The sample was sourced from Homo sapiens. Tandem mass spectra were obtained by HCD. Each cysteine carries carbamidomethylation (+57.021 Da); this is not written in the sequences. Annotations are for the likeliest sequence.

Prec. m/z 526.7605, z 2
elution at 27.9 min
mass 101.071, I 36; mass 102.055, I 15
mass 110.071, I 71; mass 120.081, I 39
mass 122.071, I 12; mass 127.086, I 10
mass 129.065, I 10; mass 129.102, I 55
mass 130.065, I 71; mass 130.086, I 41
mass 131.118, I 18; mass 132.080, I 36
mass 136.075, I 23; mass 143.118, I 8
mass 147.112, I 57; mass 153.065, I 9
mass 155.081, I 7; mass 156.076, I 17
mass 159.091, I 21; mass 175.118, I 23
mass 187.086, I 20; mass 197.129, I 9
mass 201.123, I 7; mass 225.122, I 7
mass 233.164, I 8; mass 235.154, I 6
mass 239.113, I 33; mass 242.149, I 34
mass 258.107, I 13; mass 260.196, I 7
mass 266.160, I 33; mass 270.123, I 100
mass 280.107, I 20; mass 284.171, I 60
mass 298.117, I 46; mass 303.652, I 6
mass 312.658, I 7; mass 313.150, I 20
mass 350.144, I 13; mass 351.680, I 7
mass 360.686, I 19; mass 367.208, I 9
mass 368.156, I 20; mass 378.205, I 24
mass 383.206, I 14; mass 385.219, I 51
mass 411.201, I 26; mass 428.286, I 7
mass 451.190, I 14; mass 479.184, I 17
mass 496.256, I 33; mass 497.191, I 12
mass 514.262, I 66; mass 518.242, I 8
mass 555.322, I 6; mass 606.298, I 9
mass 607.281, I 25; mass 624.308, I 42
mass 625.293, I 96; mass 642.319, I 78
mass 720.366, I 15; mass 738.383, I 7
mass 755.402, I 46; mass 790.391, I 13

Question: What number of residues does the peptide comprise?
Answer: 8 residues in total.

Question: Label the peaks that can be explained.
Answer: 147.11 y1, 284.17 y2, 385.22 y3, 514.26 y4, 642.32 y5, 755.40 y6, 378.21 y6²⁺, 298.12 b2, 411.20 b3, 129.10 y1-H2O, 130.09 y1-NH3, 266.16 y2-H2O, 367.21 y3-H2O, 624.31 y5-H2O, 625.29 y5-NH3, 312.66 y5-H2O²⁺, 313.15 y5-NH3²⁺, 738.38 y6-NH3, 280.11 b2-H2O, 270.12 a2, 383.21 a3, 518.24 parent-NH3²⁺, 239.11 int(TH), 242.15 int(LQ), 258.11 int(QE), 350.14 int(ETH-H2O), 368.16 int(ETH), 101.07 Q immonium, 102.06 E immonium, 110.07 H immonium, 159.09 W immonium

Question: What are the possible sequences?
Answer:
#1 [-17.0265]-QWLQETHK (firm, 99%)